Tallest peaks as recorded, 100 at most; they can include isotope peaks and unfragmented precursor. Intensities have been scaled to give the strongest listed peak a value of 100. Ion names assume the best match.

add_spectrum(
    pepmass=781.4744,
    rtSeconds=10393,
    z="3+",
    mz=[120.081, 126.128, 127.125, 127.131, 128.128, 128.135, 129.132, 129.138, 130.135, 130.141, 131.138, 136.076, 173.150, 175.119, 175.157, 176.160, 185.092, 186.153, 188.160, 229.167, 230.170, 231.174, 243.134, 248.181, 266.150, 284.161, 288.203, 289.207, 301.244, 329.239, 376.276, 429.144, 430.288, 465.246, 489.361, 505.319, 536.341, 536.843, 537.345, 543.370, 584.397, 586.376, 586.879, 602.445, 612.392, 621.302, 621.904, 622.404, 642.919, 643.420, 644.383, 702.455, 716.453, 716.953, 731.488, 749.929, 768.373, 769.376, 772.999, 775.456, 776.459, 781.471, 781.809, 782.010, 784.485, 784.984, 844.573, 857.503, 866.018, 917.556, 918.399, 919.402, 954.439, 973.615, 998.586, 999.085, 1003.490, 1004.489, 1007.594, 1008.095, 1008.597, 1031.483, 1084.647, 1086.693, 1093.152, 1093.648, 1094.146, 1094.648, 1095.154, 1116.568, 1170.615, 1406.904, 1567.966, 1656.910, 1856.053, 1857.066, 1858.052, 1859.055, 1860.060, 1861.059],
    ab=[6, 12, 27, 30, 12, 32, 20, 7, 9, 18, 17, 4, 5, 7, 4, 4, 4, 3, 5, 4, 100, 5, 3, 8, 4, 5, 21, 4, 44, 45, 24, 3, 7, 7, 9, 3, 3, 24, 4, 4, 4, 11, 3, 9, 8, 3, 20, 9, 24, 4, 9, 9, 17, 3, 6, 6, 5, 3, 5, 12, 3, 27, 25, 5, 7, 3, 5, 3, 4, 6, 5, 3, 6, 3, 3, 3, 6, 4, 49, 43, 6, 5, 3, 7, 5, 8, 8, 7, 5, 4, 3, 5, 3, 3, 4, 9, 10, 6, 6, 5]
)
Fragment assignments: y1 (376.276) | y2 (489.361) | y3 (602.445) | y4 (731.488) | y5 (844.573) | y6 (973.615) | y7 (1086.693) | y8++ (621.904) | y11 (1567.966) | y11++ (784.485) | y12++ (866.018) | y15++ (1007.594) | b1 (329.239) | b4 (612.392) | b5 (775.456) | b11++ (749.929) | y12-NH3++ (857.503) | y15-H2O++ (998.586) | a1 (301.244) | a4 (584.397) | parent+++ (781.471) | internal-PSV-H2O (266.150) | internal-PSV (284.161) | imm. Y (136.076) | tag ion (230.170) | tag reporter (126.128) | tag reporter (127.125) | tag reporter (127.131) | tag reporter (128.128) | tag reporter (128.135) | tag reporter (129.132) | tag reporter (129.138) | tag reporter (130.135) | tag reporter (130.141) | tag reporter (131.138) | tag ion isotope (231.174) | y8++ isotope (622.404) | b5 isotope (776.459) | parent+++ isotope (781.809) | y11++ isotope (784.984) | y15-H2O++ isotope (999.085) | y15++ isotope (1008.095) | y15++ 2nd isotope (1008.597)
Assignment: [+229.1629]-VPSVYPLDRLEIELLK[+229.1629]
Est. probability: 99%
Formula: C104[13C]8H186N22[15N]2O29
Calculated mass: 2341.4027 Da
Precursor error: -0.6 ppm
Intensity explained: 66%
Backbone bonds with an ion: 11 of 15
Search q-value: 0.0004
Organism: Homo sapiens
Observed mass: 2341.401 Da
Order not shown by the fragments: P2-V4, P6-D8

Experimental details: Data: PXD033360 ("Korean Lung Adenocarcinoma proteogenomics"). The biological source of the sample is Homo sapiens. Recorded for this sample: material: lung tissue; clinical group: never-smoker lung adenocarcinoma without EGFR or ALK alteration; extract: tryptic peptides, high-pH reversed-phase fraction, global proteome; fraction: 14. The protein sample was treated with trypsin for digestion. The spectra come from Q Exactive, and fragmentation was by HCD.